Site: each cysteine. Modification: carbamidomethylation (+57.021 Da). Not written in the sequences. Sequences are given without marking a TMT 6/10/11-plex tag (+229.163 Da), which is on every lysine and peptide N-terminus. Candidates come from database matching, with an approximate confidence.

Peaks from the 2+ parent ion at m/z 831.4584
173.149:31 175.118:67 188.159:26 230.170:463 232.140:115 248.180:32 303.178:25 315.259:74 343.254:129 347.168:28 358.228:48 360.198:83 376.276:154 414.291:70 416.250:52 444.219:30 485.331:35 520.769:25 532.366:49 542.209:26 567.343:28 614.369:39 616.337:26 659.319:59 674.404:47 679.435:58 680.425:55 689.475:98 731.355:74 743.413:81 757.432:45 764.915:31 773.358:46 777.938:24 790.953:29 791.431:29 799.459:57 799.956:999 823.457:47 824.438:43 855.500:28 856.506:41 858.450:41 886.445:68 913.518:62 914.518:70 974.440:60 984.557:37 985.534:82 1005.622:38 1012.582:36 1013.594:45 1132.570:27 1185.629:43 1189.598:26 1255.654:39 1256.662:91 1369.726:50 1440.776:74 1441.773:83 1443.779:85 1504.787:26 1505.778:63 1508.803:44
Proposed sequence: LAAEELGVVTM[+15.9949]QR, very likely
Modifications: oxidation on M11; Chemical formula: C68[13C]4H125N18[15N]O23S; Theoretical neutral mass: 1660.9021 Da; Precursor mass error: +0.1 ppm; Intensity explained: 28%; Cleavages seen: 10 of 12; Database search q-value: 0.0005; Order not shown by the fragments: V9-M11
Fragment matches: y1 175.118 | cleaved tag 230.170 | y2 303.178 | a1 315.259 | b1 343.254 | b2 414.291 | b3 485.331 | b4 614.369 | b5 743.413 | prec-CH4SO²⁺ 799.459 | y8-CH4SO 855.500 | b6 856.506 | b7 913.518 | b7 iso1 914.518 | b8 1012.582 | b8 iso1 1013.594

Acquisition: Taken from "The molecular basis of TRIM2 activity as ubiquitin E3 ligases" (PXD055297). The study covers Homo sapiens and Mus musculus. Cleavage enzyme: trypsin. The method of fragmentation was HCD.